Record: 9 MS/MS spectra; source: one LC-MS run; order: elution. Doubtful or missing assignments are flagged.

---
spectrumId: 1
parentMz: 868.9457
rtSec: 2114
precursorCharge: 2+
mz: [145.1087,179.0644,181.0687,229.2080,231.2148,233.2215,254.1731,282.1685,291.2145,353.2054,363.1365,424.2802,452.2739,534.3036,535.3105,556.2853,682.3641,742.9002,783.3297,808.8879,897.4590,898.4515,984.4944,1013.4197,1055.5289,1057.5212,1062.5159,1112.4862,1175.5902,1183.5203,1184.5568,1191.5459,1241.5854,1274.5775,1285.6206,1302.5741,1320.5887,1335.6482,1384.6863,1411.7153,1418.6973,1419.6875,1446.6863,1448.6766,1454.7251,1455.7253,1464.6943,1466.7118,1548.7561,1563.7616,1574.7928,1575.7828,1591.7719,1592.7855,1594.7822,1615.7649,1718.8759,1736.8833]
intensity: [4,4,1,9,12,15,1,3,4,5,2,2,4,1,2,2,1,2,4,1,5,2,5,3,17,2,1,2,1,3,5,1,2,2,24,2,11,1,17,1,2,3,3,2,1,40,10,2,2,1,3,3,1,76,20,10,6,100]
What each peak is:
mz,ion
291.2145,y1
556.2853,y4
897.4590,y7
984.4944,y8
1055.5289,y9
1285.6206,y11
1384.6863,y12
1455.7253,y13
282.1685,b1
353.2054,b2
452.2739,b3
682.3641,b5
1446.6863,b13
535.3105,b4-H2O
254.1731,a1
424.2802,a3
1736.8833,precursor
145.1087,intact tag
Sequence: [+144.1021]-HAVTEASPMLGGEK[+144.1021] with a sodium ion in place of a proton (+21.982 Da); the site is not settled
ID confidence: fairly high, 90%

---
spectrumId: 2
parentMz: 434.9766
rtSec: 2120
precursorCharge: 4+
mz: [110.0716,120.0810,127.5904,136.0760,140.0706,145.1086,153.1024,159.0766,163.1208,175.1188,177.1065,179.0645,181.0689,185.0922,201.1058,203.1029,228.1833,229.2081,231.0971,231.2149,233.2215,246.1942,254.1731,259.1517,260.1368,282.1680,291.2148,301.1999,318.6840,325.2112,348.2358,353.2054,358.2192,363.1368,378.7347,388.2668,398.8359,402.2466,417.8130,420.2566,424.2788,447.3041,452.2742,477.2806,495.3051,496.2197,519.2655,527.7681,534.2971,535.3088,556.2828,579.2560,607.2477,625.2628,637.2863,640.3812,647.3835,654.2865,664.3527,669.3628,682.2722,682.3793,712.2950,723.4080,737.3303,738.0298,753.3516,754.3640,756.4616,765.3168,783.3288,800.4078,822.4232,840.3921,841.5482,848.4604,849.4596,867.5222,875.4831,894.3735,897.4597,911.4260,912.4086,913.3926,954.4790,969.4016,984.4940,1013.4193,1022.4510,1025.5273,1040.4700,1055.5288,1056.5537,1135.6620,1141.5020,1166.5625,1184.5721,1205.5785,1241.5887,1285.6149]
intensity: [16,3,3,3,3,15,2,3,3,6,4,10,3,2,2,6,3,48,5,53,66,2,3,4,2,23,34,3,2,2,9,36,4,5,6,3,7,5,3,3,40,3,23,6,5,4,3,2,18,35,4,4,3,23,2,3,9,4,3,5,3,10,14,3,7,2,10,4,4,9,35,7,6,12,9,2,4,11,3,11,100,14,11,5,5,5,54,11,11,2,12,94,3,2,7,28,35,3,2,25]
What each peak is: nothing assigned
Sequence: no confident match

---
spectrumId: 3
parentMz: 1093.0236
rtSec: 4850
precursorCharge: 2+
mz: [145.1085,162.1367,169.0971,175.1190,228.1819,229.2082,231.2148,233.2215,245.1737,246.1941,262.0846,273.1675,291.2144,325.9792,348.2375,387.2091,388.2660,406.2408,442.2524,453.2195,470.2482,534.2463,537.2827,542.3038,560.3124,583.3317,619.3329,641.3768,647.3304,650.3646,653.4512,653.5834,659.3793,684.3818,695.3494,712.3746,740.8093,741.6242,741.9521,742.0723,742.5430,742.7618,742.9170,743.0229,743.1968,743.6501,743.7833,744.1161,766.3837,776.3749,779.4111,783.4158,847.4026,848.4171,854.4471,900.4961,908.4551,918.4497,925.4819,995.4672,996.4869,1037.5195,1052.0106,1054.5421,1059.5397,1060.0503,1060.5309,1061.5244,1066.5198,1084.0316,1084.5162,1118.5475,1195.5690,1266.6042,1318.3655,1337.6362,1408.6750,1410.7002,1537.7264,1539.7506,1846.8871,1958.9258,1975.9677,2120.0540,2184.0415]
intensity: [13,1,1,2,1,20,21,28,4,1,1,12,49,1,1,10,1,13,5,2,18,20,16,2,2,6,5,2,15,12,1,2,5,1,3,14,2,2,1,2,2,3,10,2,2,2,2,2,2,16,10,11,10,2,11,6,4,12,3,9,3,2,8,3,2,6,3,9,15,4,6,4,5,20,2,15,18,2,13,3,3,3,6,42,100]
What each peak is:
mz,ion
291.2144,y1
406.2408,y2
537.2827,y3
650.3646,y4
779.4111,y5
908.4551,y6
995.4672,y7
1066.5198,y8
1195.5690,y9
1266.6042,y10
1337.6362,y11
1408.6750,y12
1537.7264,y13
273.1675,b1
387.2091,b2
534.2463,b3
647.3304,b4
776.3749,b5
847.4026,b6
918.4497,b7
470.2482,b3-CH4SO
583.3317,b4-CH4SO
712.3746,b5-CH4SO
783.4158,b6-CH4SO
854.4471,b7-CH4SO
925.4819,b8-CH4SO
245.1737,a1
619.3329,a4
1060.5309,precursor-CH4SO 2+
2184.0415,precursor
262.0846,internal-NM[+15.9949]
145.1085,intact tag
Sequence: [+144.1021]-QNM[+15.9949]IEAAAEASEELMDK[+144.1021] isolated at M+1
ID confidence: high, 99%
Theoretical neutral mass: 2183.0330 Da
Bonds covered: 16 of 16
Stretches of unproven order: none

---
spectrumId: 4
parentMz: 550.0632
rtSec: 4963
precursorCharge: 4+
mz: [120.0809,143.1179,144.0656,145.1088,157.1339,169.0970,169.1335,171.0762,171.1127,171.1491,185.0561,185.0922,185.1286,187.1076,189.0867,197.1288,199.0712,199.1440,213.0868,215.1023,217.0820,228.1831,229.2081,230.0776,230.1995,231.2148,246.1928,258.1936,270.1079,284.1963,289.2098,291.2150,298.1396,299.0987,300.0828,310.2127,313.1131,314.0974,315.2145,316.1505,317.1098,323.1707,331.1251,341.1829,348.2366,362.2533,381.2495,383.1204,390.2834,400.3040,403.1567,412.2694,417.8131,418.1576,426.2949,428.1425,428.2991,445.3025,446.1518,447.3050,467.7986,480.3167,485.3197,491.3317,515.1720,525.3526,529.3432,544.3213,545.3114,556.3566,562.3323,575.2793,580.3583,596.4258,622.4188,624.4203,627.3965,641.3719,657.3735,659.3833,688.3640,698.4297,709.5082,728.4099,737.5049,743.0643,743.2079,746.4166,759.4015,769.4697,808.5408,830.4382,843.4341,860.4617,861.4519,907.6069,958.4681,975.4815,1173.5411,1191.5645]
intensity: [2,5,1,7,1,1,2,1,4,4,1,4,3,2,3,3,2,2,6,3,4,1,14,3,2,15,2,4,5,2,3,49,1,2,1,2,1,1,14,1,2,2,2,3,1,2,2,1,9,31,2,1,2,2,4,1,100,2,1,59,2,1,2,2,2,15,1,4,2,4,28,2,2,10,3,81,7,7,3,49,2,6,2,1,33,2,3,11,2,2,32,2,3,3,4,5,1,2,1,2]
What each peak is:
mz,ion
291.2150,y1
390.2834,y2
447.3050,y3
562.3323,y4
659.3833,y5
746.4166,y6
860.4617,y7
975.4815,y8
1191.5645,y10
258.1936,b1
315.2145,b2
428.2991,b3
525.3526,b4
624.4203,b5
737.5049,b6
808.5408,b7
907.6069,b8
544.3213,y4-H2O
641.3719,y5-H2O
728.4099,y6-H2O
843.4341,y7-NH3
958.4681,y8-NH3
1173.5411,y10-H2O
230.1995,a1
400.3040,a3
596.4258,a5
709.5082,a6
143.1179,internal-GI-CO
157.1339,internal-IA-CO
169.1335,internal-PV-CO
171.1127,internal-GI
171.1491,internal-VV-CO
185.0922,internal-SP
185.1286,internal-IA
187.1076,internal-VD-CO
189.0867,internal-DT-CO
197.1288,internal-PV
199.0712,internal-DT-H2O
199.1440,internal-VV
213.0868,internal-PD
215.1023,internal-VD
217.0820,internal-DT
230.0776,internal-N[+0.9840]N
270.1079,internal-PDG
284.1963,internal-VIA
298.1396,internal-VDT-H2O
299.0987,internal-N[+0.9840]NS-H2O
310.2127,internal-IPV
313.1131,internal-TN[+0.9840]N-H2O
316.1505,internal-VDT
317.1098,internal-N[+0.9840]NS
331.1251,internal-TN[+0.9840]N
381.2495,internal-PVIA
418.1576,internal-TN[+0.9840]NS
446.1518,internal-DTN[+0.9840]N
480.3167,internal-PVIAV
145.1088,intact tag
Sequence: [+144.1021]-LGIPVIAVVDTN[+0.9840]NSPDGVK[+144.1021]
ID confidence: medium, 65%
Competing matches: [+144.1021]-LGIPVIAVVDTNN[+0.9840]SPDGVK[+144.1021] - very low, 35%

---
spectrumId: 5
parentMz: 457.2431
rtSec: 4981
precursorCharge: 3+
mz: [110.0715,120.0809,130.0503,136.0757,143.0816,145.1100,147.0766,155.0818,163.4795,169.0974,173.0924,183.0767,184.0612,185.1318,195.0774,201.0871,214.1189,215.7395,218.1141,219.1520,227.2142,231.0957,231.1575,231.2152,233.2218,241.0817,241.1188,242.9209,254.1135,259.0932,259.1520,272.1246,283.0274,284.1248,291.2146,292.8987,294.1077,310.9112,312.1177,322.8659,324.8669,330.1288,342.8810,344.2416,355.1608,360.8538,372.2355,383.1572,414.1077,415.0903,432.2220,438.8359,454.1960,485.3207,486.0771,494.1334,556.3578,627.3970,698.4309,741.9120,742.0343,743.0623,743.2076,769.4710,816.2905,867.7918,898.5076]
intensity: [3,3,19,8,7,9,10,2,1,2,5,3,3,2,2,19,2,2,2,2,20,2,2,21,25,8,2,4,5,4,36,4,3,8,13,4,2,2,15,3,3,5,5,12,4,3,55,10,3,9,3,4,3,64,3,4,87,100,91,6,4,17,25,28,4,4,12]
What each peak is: nothing assigned
Sequence: none found

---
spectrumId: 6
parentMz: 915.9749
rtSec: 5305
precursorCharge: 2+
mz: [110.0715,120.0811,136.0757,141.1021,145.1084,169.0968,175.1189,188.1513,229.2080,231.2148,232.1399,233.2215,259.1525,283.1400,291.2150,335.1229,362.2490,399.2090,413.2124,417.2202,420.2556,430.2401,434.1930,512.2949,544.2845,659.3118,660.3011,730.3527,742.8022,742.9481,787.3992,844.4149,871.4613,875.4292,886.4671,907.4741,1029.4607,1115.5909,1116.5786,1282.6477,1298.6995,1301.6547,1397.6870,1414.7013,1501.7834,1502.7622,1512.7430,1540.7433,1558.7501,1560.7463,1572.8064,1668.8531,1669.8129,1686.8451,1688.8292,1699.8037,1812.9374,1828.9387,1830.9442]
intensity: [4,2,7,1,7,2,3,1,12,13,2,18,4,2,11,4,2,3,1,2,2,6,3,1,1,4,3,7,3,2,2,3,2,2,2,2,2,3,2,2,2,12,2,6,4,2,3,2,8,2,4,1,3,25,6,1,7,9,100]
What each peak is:
mz,ion
291.2150,y1
871.4613,y6
1115.5909,y8
1301.6547,y10
1501.7834,y12
1572.8064,y13
259.1525,b1
417.2202,b3
1540.7433,b13
399.2090,b3-H2O
512.2949,b4-H2O
1512.7430,a13
907.4741,precursor-NH3 2+
1830.9442,precursor
145.1084,intact tag
Sequence: [+144.1021]-NASLGEMISQLTEK[+144.1021] with a sodium ion in place of a proton (+21.982 Da) (unlocalised)
ID confidence: low, 40%

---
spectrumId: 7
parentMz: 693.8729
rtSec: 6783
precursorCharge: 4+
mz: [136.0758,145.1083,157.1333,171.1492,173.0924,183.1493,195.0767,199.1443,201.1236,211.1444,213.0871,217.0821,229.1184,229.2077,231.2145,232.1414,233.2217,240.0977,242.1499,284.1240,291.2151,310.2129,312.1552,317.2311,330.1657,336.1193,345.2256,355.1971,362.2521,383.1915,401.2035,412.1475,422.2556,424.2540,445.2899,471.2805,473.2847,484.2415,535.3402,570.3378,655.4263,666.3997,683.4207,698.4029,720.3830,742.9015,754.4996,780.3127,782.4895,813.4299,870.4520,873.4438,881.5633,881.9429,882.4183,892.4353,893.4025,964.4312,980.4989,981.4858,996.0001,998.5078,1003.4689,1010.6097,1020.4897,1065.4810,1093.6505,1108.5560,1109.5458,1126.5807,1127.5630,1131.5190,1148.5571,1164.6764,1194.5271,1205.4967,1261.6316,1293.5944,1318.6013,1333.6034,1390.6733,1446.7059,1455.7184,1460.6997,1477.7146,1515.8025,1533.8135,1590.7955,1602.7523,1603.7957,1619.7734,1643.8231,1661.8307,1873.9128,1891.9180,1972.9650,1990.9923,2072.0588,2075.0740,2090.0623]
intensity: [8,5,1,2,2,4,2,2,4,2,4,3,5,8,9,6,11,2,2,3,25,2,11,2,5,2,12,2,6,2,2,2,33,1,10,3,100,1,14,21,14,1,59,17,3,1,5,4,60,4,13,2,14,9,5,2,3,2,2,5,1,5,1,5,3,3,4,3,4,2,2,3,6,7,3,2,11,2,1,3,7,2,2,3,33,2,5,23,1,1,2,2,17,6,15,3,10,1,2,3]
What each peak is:
mz,ion
291.2151,y1
422.2556,y2
535.3402,y3
698.4029,y4
813.4299,y5
870.4520,y6
998.5078,y7
1390.6733,y10
1477.7146,y11
1590.7955,y12
1661.8307,y13
881.9429,y14 2+
1891.9180,y15
1990.9923,y16
996.0001,y16 2+
2090.0623,y17
232.1414,b1
345.2256,b2
473.2847,b3
570.3378,b4
683.4207,b5
782.4895,b6
881.5633,b7
1010.6097,b8
1533.8135,b13
2075.0740,b18
980.4989,y7-H2O
981.4858,y7-NH3
1108.5560,y8-H2O
1109.5458,y8-NH3
1643.8231,y13-H2O
1873.9128,y15-H2O
1972.9650,y16-H2O
2072.0588,y17-H2O
666.3997,b5-NH3
1164.6764,b10-H2O
1515.8025,b13-H2O
317.2311,a2
445.2899,a3
655.4263,a5
754.4996,a6
171.1492,internal-VV-CO
173.0924,internal-TA
183.1493,internal-PL-CO
199.1443,internal-VV
201.1236,internal-IS
211.1444,internal-PL
229.1184,internal-VE
242.1499,internal-IQ
310.2129,internal-PLV
312.1552,internal-VET-H2O
330.1657,internal-VET
336.1193,internal-GDY
401.2035,internal-VETA
136.0758,immonium Y
145.1083,intact tag
Sequence: [+144.1021]-SIQPLVVETAISEIQQGDYLMK[+144.1021] and a sodium ion in place of a proton (+21.982 Da), position not fixed by the fragments
ID confidence: fairly high, 90%

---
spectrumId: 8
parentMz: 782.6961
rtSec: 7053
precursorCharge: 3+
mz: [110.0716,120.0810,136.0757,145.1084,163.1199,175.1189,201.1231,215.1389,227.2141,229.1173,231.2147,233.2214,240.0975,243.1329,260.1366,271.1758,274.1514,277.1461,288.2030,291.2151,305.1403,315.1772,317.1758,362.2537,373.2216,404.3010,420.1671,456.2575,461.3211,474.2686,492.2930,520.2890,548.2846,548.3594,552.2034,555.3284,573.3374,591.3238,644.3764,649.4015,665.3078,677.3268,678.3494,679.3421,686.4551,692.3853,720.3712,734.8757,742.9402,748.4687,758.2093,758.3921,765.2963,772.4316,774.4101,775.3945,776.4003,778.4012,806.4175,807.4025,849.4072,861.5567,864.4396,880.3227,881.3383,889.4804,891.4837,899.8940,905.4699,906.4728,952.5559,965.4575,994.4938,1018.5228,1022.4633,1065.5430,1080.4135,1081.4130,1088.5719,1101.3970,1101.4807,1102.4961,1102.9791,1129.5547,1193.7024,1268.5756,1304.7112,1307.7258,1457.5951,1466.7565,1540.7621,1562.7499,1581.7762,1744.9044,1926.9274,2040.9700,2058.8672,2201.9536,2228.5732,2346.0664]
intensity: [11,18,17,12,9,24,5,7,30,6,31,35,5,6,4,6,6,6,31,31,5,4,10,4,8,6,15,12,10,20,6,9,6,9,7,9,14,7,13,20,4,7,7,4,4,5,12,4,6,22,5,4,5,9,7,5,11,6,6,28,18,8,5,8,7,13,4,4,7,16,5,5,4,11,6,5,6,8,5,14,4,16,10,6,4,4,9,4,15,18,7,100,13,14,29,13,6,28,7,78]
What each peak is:
mz,ion
175.1189,y1
288.2030,y2
548.2846,y4
677.3268,y5
776.4003,y6
889.4804,y7
1466.7565,y12
1581.7762,y13
1926.9274,y16
305.1403,b1
420.1671,b2
765.2963,b5
880.3227,b6
1080.4135,b8
1457.5951,b11
2058.8672,b16
271.1758,y2-NH3
758.3921,y6-H2O
277.1461,a1
2346.0664,precursor
145.1084,intact tag
Sequence: [+144.1021]-C[+57.0215]DMVDDAELLELVEMEIR with a sodium ion in place of a proton (+21.982 Da); the site is not settled
ID confidence: fairly high, 90%

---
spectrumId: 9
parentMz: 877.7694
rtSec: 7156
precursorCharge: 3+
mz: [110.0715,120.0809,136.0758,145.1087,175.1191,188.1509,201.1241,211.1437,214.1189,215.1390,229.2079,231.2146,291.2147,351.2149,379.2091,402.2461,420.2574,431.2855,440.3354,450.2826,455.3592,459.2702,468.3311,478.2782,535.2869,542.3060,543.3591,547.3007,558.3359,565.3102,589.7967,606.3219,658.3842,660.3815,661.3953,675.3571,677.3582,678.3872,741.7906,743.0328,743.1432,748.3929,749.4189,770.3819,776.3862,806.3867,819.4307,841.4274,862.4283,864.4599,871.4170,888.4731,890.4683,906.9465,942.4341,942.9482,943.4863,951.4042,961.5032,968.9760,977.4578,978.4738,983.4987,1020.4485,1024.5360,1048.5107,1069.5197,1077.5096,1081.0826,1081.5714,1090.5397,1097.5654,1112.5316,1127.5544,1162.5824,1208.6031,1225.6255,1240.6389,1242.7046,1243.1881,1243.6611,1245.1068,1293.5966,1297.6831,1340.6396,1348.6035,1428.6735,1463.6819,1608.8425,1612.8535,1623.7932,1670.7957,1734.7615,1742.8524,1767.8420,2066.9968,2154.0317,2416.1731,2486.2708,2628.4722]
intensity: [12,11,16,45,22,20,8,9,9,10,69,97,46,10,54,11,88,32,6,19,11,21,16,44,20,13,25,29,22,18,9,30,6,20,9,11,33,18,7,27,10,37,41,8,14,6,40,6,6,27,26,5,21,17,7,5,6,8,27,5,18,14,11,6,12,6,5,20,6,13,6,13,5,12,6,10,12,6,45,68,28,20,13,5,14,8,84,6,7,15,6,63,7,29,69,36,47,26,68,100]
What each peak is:
mz,ion
420.2574,y2
535.2869,y3
606.3219,y4
677.3582,y5
748.3929,y6
819.4307,y7
890.4683,y8
961.5032,y9
1112.5316,y10
1225.6255,y11
1340.6396,y12
1767.8420,y16
977.4578,y18 2+
2066.9968,y19
2154.0317,y20
1077.5096,y20 2+
2416.1731,y22
379.2091,b2
478.2782,b3
565.3102,b4
678.3872,b5
864.4599,b7
1670.7957,b14
402.2461,y2-H2O
943.4863,y9-H2O
547.3007,b4-H2O
660.3815,b5-H2O
188.1509,a1
351.2149,a2
450.2826,a3
201.1241,internal-SL
214.1189,internal-AAA
459.2702,internal-ADK[+144.1021]
136.0758,immonium Y
145.1087,intact tag
Sequence: [+144.1021]-AYVSLADGQELDLEAAAAAADK[+144.1021]E with a sodium ion in place of a proton (+21.982 Da); the site is not settled
ID confidence: fairly high, 90%

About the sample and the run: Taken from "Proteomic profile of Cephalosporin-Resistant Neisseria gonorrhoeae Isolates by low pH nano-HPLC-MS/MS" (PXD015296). The analysed material came from Neisseria gonorrhoeae. Sample details: material: cells; medium: GC agar; time: 20 h growth; extract: whole-cell lysate, tryptic peptides; itraq channels: reference strain ATCC 49226 (114) and three cephalosporin-resistant clinical isolates (115, 116, 117). Proteins were proteolysed with trypsin. The instrument in this experiment was Q Exactive.